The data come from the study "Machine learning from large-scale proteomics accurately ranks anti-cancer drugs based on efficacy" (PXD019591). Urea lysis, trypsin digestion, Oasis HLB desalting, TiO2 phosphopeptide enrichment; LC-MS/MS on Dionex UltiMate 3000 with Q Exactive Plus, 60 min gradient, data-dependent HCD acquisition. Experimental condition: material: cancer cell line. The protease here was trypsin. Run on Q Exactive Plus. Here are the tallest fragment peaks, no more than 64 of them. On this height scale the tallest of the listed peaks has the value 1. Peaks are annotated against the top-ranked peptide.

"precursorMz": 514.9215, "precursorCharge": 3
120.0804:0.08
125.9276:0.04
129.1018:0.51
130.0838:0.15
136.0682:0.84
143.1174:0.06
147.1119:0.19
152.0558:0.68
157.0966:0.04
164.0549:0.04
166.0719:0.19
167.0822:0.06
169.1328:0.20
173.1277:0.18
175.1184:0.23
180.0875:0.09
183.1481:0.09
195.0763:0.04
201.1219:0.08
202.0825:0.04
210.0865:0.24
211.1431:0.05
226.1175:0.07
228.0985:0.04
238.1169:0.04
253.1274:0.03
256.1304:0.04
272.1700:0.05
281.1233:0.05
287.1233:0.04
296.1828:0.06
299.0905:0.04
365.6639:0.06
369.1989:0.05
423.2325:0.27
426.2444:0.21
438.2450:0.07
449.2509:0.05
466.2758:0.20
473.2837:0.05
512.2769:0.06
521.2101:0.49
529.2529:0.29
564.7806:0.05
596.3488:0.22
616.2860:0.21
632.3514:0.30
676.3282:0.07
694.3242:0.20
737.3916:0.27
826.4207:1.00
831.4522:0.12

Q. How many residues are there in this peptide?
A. A total of 13 residues.

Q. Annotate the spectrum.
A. y1 +R at 175.1184; y2 +P at 272.1700; y4 +PC(+57.02) at 529.2529; y5 +S at 616.2860; y7 +PL at 826.4207; b4 at 521.2101; b4-H3PO4 at 423.2325

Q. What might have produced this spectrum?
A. KS(+79.97)PQPVPLSPC(+57.02)PR
P(correct): 0.99
Other candidates: none close

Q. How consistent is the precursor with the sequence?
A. Calc. m/z 514.9215, error +0.1 ppm.

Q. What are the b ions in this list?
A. b4.